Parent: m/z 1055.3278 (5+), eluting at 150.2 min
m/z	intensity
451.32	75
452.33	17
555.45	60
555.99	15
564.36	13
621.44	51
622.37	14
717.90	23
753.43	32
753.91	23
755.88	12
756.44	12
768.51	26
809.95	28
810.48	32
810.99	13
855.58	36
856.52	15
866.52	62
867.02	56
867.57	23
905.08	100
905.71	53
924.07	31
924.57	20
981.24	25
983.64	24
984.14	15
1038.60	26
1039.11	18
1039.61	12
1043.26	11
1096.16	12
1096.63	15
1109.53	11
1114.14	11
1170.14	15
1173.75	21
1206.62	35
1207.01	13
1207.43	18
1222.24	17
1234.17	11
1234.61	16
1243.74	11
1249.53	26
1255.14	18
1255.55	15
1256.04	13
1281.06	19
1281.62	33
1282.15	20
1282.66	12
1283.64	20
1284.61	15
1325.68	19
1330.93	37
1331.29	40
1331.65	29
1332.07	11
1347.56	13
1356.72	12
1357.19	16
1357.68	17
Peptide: (tmtpro)-TASIK(tmtpro)PEVALLDTQDM(ox)ENMSDDDGWEFVNLGDQQSFGIK(tmtpro)
Assignment confidence: moderate, 70%
Alternative assignments: (tmtpro)-TASIK(tmtpro)PEVALLDTQDMENM(ox)SDDDGWEFVNLGDQQSFGIK(tmtpro) - very low, 25%
The doubt is over which residue is modified.
Protein: Importin-5 (IPO5, O00410) | Protein's organism: Homo sapiens
Peak identities (top candidate):
451.32	75	y1
452.33	17	y1 isotope
555.45	60	b5++
555.99	15	unknown
564.36	13	b3 or y2
621.44	51	y3
622.37	14	y3 isotope
717.90	23	b8++
753.43	32	b9++
753.91	23	unknown
755.88	12	y11++
756.44	12	unknown
768.51	26	y4
809.95	28	unknown
810.48	32	b10++
810.99	13	unknown
855.58	36	y5
856.52	15	y5 isotope
866.52	62	b11++
867.02	56	unknown
867.57	23	unknown
905.08	100	unknown
905.71	53	unknown
924.07	31	b12++
924.57	20	unknown
981.24	25	unknown
983.64	24	y6
984.14	15	unknown
1038.60	26	b14++
1039.11	18	unknown
1039.61	12	unknown
1043.26	11	unknown
1096.16	12	b15++
1096.63	15	unknown
1109.53	11	unknown
1114.14	11	unknown
1170.14	15	unknown
1173.75	21	unknown
1206.62	35	unknown
1207.01	13	unknown
1207.43	18	unknown
1222.24	17	unknown
1234.17	11	b17++
1234.61	16	unknown
1243.74	11	unknown
1249.53	26	unknown
1255.14	18	unknown
1255.55	15	unknown
1256.04	13	unknown
1281.06	19	y20++
1281.62	33	unknown
1282.15	20	unknown
1282.66	12	unknown
1283.64	20	y9
1284.61	15	y9 isotope
1325.68	19	unknown
1330.93	37	unknown
1331.29	40	unknown
1331.65	29	unknown
1332.07	11	unknown
1347.56	13	unknown
1356.72	12	unknown
1357.19	16	b19++
1357.68	17	unknown

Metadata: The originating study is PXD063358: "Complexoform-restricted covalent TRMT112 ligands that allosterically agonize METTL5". The biological material was derived from Homo sapiens. Recorded for this sample: strain: Ramos; material: cells; extract: streptavidin enrichment of probe-labelled proteins (protein-directed ABPP); method: TMT multiplex, MS3, Orbitrap; multiplexed conditions: DMSO or competitors FWG-1A, FWG-1B, FWG-2A, FWG-2B (50 µM, 3 h) followed by alkyne probes FWG-3A, FWG-3B, FWG-4A, FWG-4B (10 µM, 1 h); fraction: 07. The digest was prepared with trypsin. Peptide fragmentation: CID. Fragments were measured at unit resolution, so match them within 0.5 m/z.